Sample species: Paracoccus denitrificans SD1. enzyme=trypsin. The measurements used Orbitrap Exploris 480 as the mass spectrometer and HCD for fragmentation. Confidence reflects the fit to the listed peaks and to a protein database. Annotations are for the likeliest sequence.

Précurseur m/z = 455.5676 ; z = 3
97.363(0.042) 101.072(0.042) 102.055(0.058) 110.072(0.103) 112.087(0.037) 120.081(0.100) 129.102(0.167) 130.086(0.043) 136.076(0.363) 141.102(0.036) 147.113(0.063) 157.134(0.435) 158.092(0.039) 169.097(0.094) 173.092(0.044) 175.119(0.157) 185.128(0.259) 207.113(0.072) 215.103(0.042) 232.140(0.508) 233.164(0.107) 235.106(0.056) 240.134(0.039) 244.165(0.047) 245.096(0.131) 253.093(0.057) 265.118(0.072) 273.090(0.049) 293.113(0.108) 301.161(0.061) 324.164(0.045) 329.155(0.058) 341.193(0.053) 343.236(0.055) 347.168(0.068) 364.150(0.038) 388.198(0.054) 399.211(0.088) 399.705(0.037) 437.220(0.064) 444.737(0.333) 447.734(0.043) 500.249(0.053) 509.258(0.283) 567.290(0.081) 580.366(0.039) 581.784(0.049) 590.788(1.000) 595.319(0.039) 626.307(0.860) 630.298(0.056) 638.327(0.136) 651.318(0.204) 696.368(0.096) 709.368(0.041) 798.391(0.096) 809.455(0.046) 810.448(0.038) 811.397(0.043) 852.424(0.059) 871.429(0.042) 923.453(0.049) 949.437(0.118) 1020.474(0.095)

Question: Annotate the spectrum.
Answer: 101.07 (immonium Q), 102.06 (immonium E), 112.09 (immonium R-NH3), 136.08 (immonium Y), 157.13 (a2), 158.09 (y1-NH3), 175.12 (y1), 185.13 (b2), 207.11 (int. AY-CO), 232.14 (y2), 235.11 (int. AY), 265.12 (int. YE-CO), 293.11 (int. YE), 301.16 (int. SGR), 324.16 (y6++), 329.16 (y3-H2O), 347.17 (y3), 364.15 (int. AYE), 388.20 (y7++), 444.74 (y8++), 500.25 (y9-H2O++), 509.26 (y9++), 581.78 (y10-H2O++), 590.79 (y10++), 626.31 (y11++), 630.30 (y6-NH3)

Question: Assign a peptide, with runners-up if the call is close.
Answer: IAYELQSGRDGR (high)

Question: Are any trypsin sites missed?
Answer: Missed after R9; count 1.